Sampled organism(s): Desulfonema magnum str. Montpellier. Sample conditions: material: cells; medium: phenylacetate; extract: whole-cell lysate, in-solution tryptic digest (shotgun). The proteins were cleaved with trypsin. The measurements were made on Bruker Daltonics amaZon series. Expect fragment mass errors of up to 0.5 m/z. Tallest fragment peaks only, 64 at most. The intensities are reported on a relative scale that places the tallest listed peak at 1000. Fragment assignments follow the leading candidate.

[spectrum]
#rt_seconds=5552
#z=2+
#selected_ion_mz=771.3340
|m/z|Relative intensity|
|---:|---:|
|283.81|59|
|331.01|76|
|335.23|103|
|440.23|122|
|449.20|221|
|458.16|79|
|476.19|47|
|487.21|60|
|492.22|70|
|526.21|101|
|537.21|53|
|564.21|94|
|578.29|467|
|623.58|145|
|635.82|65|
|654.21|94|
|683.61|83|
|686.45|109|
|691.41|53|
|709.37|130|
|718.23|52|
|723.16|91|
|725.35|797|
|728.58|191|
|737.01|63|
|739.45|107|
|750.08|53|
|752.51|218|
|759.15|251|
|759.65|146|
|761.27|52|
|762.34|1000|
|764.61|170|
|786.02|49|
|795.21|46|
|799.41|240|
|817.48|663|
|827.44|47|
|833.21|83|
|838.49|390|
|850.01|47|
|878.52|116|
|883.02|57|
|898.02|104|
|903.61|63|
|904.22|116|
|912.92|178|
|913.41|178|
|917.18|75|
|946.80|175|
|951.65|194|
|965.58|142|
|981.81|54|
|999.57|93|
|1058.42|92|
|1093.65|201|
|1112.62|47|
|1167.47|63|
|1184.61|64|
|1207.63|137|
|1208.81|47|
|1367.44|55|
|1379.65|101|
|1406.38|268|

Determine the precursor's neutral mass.
1540.653 Da = 2 × (m/z − 1.00728).

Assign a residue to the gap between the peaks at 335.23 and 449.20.
For a gap of 113.97, the match is asparagine (N), with residue mass 114.04.

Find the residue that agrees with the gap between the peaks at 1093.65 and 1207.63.
Subtraction gives 113.98, which matches the residue mass of asparagine (N) (114.04).

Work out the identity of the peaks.
335.23 is y2 +C(cam)R, 449.20 is y3 +N, 578.29 is y4 +E, 725.35 is y5 +F, 838.49 is y6 +I, 951.65 is y7 +L, 476.19 is b5, 817.48 is b8 +DLI, 1093.65 is b10 +FE, 1207.63 is b11 +N, 683.61 is y11-H2O++, 458.16 is b5-H2O, 686.45 is b7-H2O, 799.41 is b8-H2O, 762.34 is precursor-H2O++, 1208.81 is b11 isotope

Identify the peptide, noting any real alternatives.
{"ASDTTDLIFENC(cam)R": "firm"}